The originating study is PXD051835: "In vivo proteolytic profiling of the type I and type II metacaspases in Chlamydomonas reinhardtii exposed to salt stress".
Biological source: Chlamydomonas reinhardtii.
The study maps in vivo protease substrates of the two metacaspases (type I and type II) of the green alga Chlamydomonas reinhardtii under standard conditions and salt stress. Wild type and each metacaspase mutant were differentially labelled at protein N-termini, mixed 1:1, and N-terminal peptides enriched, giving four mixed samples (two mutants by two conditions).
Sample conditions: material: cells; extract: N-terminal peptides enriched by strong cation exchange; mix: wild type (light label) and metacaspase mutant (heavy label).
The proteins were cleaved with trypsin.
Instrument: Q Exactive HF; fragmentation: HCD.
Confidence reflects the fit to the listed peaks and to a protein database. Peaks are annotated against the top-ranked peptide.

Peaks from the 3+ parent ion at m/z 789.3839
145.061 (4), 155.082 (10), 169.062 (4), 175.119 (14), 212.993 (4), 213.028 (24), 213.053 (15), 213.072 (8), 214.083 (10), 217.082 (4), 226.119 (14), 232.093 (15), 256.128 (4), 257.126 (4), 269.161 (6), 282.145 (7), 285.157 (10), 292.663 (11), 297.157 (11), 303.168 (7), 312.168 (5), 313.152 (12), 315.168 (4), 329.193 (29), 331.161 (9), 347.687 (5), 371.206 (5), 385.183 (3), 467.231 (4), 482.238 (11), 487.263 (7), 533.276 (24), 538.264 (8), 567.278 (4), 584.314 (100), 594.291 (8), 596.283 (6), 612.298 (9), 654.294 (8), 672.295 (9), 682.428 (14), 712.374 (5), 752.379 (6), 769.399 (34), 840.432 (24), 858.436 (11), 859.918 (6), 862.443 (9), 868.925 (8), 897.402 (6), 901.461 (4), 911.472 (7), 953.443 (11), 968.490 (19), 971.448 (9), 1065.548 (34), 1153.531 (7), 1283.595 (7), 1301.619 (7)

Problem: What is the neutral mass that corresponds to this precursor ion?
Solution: It is 2365.130 Da, since (m/z − 1.00728) × 3 gives that value.

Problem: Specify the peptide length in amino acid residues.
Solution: Residue count: 28.

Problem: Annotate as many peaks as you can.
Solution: {"584.314": "y6", "769.399": "y8", "1065.548": "y12", "329.193": "y3", "840.432": "y9", "533.276": "y12++", "968.490": "y11", "232.093": "b3", "175.119": "y1", "226.119": "QP internal", "313.152": "b4-H2O", "297.157": "PGAA internal", "292.663": "y6++", "482.238": "PGAAGQ internal", "155.082": "PG internal", "214.083": "b3-H2O", "612.298": "b7-H2O", "331.161": "b4", "868.925": "y21++", "1283.595": "b16-H2O", "911.472": "y10", "303.168": "a4", "487.263": "y5", "859.918": "y21-H2O++", "752.379": "y8-NH3", "712.374": "y7", "347.687": "y7-H2O++", "312.168": "y3-NH3", "256.128": "TPG internal", "145.061": "b2", "257.126": "AGQ internal"}

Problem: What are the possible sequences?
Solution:
1) SGSVPTTPGGTASGGSPGAAGQPGTPGR (prob. 99%)

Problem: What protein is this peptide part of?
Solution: EF-hand domain-containing protein (CHLRE_06g306700v5, A0A2K3DRD3), residues 211 to 238.